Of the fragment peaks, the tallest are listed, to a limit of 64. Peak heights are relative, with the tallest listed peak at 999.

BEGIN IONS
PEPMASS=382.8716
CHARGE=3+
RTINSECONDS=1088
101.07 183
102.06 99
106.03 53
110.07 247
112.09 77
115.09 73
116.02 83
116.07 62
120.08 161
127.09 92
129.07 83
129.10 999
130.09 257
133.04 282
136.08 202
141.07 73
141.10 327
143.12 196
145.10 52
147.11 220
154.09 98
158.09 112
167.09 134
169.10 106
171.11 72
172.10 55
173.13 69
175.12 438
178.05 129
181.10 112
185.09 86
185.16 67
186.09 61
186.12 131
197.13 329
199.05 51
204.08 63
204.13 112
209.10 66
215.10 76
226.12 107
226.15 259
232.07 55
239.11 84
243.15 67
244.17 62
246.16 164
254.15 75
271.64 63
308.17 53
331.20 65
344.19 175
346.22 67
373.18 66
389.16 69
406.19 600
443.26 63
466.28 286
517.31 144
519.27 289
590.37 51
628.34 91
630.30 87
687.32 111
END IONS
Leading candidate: [Carbamidomethyl]-KGTVGQIC[Carbamidomethyl]AR
How sure: 80%
Not ruled out: K[Carbamidomethyl]GTVGQIC[Carbamidomethyl]AR - 5%
The doubt is over which residue is modified.
Measured neutral mass: 1145.593 Da
Assignments (best match): 101.07 [imm Q] | 112.09 [imm R-NH3] | 133.04 [imm C(cam)] | 158.09 [y1-NH3] | 175.12 [y1] | 186.12 [b1] | 226.12 [b2-NH3] | 243.15 [b2] | 246.16 [y2] | 344.19 [b3] | 389.16 [y3-NH3] | 406.19 [y3] | 443.26 [b4] | 519.27 [y4] | 628.34 [b6] | 630.30 [y5-NH3] | 687.32 [y6-NH3]

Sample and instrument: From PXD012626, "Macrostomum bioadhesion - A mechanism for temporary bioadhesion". Organism: Macrostomum lignano. Digestion of the proteins employed trypsin. Spectra were recorded on Q Exactive using HCD fragmentation.